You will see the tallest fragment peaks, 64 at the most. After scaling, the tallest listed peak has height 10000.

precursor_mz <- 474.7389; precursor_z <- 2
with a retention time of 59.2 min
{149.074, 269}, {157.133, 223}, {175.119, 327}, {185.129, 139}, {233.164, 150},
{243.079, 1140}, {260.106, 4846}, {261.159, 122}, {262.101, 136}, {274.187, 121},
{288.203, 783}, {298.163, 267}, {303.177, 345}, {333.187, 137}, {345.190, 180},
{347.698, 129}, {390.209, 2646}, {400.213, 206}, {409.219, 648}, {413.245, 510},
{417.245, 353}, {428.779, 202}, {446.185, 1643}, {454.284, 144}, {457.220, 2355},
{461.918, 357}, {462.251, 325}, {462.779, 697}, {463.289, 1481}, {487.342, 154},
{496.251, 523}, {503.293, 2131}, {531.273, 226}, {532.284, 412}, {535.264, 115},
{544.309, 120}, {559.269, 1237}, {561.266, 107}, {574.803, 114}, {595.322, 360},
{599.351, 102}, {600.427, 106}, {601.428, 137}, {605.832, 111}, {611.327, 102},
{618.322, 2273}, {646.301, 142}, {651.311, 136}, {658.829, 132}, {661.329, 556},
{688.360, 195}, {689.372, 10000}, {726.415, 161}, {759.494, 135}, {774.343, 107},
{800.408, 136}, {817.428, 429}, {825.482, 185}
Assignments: y1 at 175.119 | b2-NH3 at 243.079 | b2 at 260.106 | y2 at 303.177 | y5^2 at 345.190 | y3 at 390.209 | y6-H2O^2 at 400.213 | y6^2 at 409.219 | b3 at 446.185 | y4 at 503.293 | a4 at 531.273 | b4 at 559.269 | b5 at 646.301 | y5 at 689.372 | y6-NH3 at 800.408 | y6 at 817.428
Interpretation: MQWLSQR 0.99
Modified residues: none | Matched intensity: 63% | Cleavages seen: 6 of 6 | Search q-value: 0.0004 | Residues whose order the peaks leave open: none

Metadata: Recorded for this sample: organism: acid mine drainage microbial community; material: biofilm; time: time point 0; setting: laboratory bioreactor, 40 °C, aerobic. The sample was digested using trypsin. Fragmentation by CID; spectra measured on LTQ Orbitrap Velos.